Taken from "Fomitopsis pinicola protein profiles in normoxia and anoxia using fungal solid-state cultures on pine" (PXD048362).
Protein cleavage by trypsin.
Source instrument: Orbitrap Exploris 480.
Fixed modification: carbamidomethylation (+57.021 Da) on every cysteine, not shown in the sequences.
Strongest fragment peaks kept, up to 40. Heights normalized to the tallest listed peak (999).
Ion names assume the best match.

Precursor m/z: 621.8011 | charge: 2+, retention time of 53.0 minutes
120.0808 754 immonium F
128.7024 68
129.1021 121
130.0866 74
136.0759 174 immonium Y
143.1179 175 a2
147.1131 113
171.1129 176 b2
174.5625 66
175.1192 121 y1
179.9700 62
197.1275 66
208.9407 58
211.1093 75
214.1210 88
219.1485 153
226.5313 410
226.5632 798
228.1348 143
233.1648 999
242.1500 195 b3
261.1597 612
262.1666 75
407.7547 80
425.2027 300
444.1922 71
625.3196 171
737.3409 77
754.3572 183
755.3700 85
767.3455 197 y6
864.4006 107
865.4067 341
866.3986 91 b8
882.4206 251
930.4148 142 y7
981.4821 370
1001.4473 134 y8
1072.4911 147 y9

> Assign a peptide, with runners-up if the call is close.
{"VAAAYFENAMR": 0.99}
Probable second peptide in the scan: LFVQESIYDK [z=2] - 147.11 y1; 261.16 b2; 425.20 y3; 625.32 y5; 754.36 y6; 882.42 y7